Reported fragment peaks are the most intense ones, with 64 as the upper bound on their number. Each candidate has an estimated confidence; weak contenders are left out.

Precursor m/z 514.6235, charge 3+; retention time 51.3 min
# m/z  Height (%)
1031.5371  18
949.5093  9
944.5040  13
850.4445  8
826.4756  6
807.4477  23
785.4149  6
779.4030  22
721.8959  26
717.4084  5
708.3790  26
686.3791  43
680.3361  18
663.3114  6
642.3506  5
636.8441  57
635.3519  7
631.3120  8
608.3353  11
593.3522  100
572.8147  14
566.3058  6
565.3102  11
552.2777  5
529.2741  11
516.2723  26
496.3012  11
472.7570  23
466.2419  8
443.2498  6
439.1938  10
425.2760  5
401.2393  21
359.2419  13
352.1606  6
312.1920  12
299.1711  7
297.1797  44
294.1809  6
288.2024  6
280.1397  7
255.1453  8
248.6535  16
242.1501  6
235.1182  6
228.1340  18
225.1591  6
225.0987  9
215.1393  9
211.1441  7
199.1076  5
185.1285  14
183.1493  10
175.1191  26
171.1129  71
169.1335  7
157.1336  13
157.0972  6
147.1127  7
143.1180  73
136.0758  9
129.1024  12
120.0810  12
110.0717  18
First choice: VAVGALSHVDPHALR
Assignment confidence: firm, 99%
Alternatives: n/a
Mods: none; Calculated mass: 1540.8474 Da; Mass error: +0.8 ppm; Share of listed intensity explained: 75%; Backbone bonds with an ion: 14 of 14; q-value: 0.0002; Measured neutral mass: 1540.849 Da
Peak identities: 175.1191 (y1), 288.2024 (y2), 359.2419 (y3), 496.3012 (y4), 248.6535 (y4++), 593.3522 (y5), 297.1797 (y5++), 708.3790 (y6), 807.4477 (y7), 944.5040 (y8), 472.7570 (y8++), 1031.5371 (y9), 516.2723 (y9++), 572.8147 (y10++), 608.3353 (y11++), 636.8441 (y12++), 686.3791 (y13++), 721.8959 (y14++), 171.1129 (b2), 949.5093 (b10), 717.4084 (b8-H2O), 143.1180 (a2), 129.1024 (int VG-CO), 157.0972 (int VG), 157.1336 (int AL-CO), 185.1285 (int AL), 225.0987 (int SH), 228.1340 (int AVG), 235.1182 (int PH), 242.1501 (int GAL), 299.1711 (int AVGA), 352.1606 (int HVD), 439.1938 (int SHVD), 110.0717 (Imm-H)

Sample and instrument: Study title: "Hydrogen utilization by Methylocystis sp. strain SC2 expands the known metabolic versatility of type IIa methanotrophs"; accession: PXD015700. Sample origin: Methylocystis hydrogenophila. Conditions of this sample: strain: SC2; material: cells. Proteolysis was carried out with trypsin. The mass spectrometer was Q Exactive.